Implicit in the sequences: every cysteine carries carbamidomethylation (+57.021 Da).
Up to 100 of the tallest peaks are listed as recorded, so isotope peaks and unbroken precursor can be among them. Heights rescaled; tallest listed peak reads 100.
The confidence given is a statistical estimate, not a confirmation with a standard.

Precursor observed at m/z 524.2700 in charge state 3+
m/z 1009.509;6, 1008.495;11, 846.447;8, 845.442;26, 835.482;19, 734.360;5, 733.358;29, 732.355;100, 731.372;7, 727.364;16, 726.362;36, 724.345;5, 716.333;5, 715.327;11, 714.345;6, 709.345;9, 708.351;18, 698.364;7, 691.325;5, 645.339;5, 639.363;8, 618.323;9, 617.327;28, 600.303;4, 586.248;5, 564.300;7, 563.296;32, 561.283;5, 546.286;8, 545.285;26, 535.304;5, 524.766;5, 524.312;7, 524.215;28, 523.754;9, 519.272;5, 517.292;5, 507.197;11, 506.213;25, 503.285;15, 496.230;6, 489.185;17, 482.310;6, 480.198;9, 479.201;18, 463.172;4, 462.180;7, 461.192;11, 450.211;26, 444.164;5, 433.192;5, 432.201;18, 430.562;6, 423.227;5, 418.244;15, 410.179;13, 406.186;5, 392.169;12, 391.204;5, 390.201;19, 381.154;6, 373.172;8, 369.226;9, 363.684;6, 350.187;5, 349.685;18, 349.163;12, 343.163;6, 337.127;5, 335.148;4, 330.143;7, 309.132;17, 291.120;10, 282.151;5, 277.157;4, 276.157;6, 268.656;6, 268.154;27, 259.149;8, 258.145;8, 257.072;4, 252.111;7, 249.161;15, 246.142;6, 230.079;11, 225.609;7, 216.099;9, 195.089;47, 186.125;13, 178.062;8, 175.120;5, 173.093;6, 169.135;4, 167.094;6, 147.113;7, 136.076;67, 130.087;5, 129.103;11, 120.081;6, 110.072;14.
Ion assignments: 147.113 -> y1; 276.157 -> y2; 390.201 -> y3; 503.285 -> y4; 617.327 -> y5; 732.355 -> y6; 845.442 -> y7; 423.227 -> y7²⁺; 1008.495 -> y8; 349.163 -> b3; 450.211 -> b4; 225.609 -> b4²⁺; 563.296 -> b5; 282.151 -> b5²⁺; 726.362 -> b6; 363.684 -> b6²⁺; 129.103 -> y1-H2O; 130.087 -> y1-NH3; 258.145 -> y2-H2O; 373.172 -> y3-NH3; 600.303 -> y5-NH3; 714.345 -> y6-H2O; 715.327 -> y6-NH3; 432.201 -> b4-H2O; 545.285 -> b5-H2O; 708.351 -> b6-H2O; 535.304 -> a5; 698.364 -> a6; 230.079 -> int. N[+0.9840]N; 249.161 -> int. IY-CO; 252.111 -> int. NH; 277.157 -> int. IY; 343.163 -> int. IN[+0.9840]N; 110.072 -> immonium H; 136.076 -> immonium Y; 391.204 -> y3 M+1; 546.286 -> b5-H2O M+1; 564.300 -> b5 M+1; 716.333 -> y6-NH3 M+1; 727.364 -> b6 M+1; 733.358 -> y6 M+1; 734.360 -> y6 M+2; 846.447 -> y7 M+1
Best candidate: PNHTIYIN[+0.9840]NLNEK (prob. 0.98)
Modifications: deamidation on N8
Monoisotopic mass: 1569.7787 Da
Precursor error: +6.0 ppm
Organism: Homo sapiens
Order not shown by the fragments: P1-H3

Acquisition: The sample was taken from Homo sapiens. Peptides were generated by digestion with trypsin. Note that fragmentation was by HCD.